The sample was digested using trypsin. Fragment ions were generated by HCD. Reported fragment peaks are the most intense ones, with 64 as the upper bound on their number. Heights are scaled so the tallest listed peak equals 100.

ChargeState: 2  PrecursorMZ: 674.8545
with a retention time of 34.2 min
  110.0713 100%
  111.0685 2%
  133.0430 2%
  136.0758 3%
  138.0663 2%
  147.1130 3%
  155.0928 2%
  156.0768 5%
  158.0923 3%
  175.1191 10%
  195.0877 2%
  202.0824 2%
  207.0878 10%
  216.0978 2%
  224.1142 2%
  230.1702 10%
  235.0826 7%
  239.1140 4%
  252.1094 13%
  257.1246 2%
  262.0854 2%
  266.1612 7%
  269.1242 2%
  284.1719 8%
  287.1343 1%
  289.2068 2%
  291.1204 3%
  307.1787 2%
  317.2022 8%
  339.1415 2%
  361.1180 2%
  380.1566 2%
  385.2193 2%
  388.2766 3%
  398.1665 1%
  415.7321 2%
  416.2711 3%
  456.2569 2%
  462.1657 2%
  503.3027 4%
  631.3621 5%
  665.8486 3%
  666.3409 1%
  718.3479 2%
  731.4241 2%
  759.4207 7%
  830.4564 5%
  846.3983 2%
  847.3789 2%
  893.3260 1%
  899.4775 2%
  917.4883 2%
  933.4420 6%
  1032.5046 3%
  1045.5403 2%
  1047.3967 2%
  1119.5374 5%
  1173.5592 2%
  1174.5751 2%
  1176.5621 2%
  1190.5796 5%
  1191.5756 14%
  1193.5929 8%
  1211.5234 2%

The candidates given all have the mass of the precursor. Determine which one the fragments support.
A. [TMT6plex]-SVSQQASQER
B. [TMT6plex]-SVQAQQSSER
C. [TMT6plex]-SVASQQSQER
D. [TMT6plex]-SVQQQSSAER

The peptide is [TMT6plex]-SVSQQASQER (A). How many b and y ions match? 13 for A, 7 for B, 9 for C and 7 for D.

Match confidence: firm
Annotation: 175.12 y1; 718.35 y6; 846.40 y7; 933.44 y8; 1032.50 y9; 317.20 b1; 416.27 b2; 503.30 b3; 631.36 b4; 759.42 b5; 830.46 b6; 917.49 b7; 1045.54 b8; 158.09 y1-NH3; 287.13 y2-NH3; 899.48 b7-H2O; 289.21 a1; 388.28 a2; 731.42 a5; 665.85 prec-H2O²⁺; 666.34 prec-NH3²⁺; 230.17 cleaved tag